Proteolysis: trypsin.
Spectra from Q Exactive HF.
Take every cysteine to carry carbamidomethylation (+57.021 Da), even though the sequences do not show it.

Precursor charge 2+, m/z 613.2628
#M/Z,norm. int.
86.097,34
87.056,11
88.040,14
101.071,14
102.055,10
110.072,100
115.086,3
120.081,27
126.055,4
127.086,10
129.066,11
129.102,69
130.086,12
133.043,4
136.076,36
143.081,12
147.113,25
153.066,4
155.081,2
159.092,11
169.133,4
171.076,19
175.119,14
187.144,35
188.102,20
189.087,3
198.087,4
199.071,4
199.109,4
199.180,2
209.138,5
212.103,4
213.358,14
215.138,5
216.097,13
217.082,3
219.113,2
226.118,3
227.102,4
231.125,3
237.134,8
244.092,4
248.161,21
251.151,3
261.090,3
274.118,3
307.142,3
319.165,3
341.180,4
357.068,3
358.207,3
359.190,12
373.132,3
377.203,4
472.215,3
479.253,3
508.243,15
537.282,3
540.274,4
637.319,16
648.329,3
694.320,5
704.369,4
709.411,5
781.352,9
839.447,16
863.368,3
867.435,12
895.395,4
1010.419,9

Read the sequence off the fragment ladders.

The neutral mass is 1224.511 Da for the 2+ precursor at m/z 613.2628.

y series | from C-terminus | start H2O + H+ (19.018):
y1 147.113: +128.095 = K
y2 248.161: +101.048 = T
y3 377.203: +129.042 = E
y4 508.243: +131.040 = M
y5 694.320: +186.077 = W
y6 781.352: +87.032 = S
y7 895.395: +114.043 = N
y8 1010.419: +115.024 = D
How far from the last y ion to MH+? 215.10 = perhaps N + T, or Q + S (order unknown)

What the steps support is <215.10>DNSWMETK; they leave the rest open.

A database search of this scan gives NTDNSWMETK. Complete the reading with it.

Gap 215.10 -> NT (215.091)
Calculated mass 1224.508 Da; observed 1224.511 Da.

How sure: confident, 99%
Ions assigned: 147.113 -> y1; 248.161 -> y2; 377.203 -> y3; 508.243 -> y4; 694.320 -> y5; 781.352 -> y6; 895.395 -> y7; 1010.419 -> y8; 216.097 -> b2; 129.102 -> y1-18; 130.086 -> y1-17; 359.190 -> y3-18; 198.087 -> b2-18; 199.071 -> b2-17; 87.056 -> a1; 188.102 -> a2; 88.040 -> imm D; 102.055 -> imm E; 159.092 -> imm W